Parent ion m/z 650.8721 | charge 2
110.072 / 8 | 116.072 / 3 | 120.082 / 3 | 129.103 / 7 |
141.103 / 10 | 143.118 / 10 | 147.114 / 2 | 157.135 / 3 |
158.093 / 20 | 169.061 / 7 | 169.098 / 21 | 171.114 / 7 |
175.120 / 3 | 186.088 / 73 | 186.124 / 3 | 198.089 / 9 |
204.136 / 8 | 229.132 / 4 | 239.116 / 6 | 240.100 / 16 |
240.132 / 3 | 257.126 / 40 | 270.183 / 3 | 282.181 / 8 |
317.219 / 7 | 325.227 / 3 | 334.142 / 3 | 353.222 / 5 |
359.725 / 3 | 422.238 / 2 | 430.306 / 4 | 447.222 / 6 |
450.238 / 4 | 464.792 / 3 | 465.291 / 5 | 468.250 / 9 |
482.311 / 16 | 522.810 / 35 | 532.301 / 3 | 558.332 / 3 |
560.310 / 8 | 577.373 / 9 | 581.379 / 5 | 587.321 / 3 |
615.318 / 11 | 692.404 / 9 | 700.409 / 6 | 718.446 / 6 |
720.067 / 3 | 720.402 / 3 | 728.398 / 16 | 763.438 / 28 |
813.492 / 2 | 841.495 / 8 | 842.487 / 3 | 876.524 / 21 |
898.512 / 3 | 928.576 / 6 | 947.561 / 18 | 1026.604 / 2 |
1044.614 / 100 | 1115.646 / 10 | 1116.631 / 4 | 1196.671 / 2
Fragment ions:
F immonium	120.082
y1-H2O	129.103
internal-AP-CO	141.103
y1	147.114
a2	158.093
b2-NH3	169.061
internal-AP	169.098
b2	186.088
y2-H2O	186.124
y2	204.136
a3	229.132
b3-H2O	239.116
b3-NH3	240.100
b3	257.126
internal-PAI	282.181
y3	317.219
internal-ADF	334.142
internal-APAI	353.222
y4	430.306
internal-PAIAD	468.250
y10^2	522.810
y11^2	558.332
y5	577.373
internal-PAIADF	615.318
y6	692.404
y7	763.438
y8	876.524
y9	947.561
y10-H2O	1026.604
y10	1044.614
y11	1115.646
Sequence: NAAPAIADFLLGK
Chance of being right: 99%
PTMs: none
Formula: C60H97N15O17
Calculated monoisotopic mass: 1299.7187 Da
Mass error: +8.4 ppm
Intensity explained: 74%
Cleavages seen: 11 of 12
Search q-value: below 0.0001
Source protein: Methylase involved in ubiquinone/menaquinone biosynthesis (DEACI_1738, A0A8S0XZV2)
Protein positions: 136-148
Protein's organism: Acididesulfobacillus acetoxydans
Precursor neutral mass: 1299.730 Da
Stretches of unproven order: N1-A2
Probably mixed in: GLVATPDDVRETVFGLPLHVPPLR/4 at m/z 650.37, with b2 171.114, y1 175.120, b3 270.183, y4 482.311, y5 581.379, y8 928.576

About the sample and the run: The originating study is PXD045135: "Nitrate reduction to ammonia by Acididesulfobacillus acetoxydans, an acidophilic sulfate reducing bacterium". Taxon: Acididesulfobacillus acetoxydans. Recorded for this sample: strain: DSM 29876; material: cells; medium: anoxic basal medium with glycerol and yeast extract; time: mid-exponential phase; treatment: nitrate as electron acceptor (20 mM nitrate). enzyme=trypsin. Tandem mass spectra were obtained on Orbitrap Exploris 480 by means of HCD fragmentation.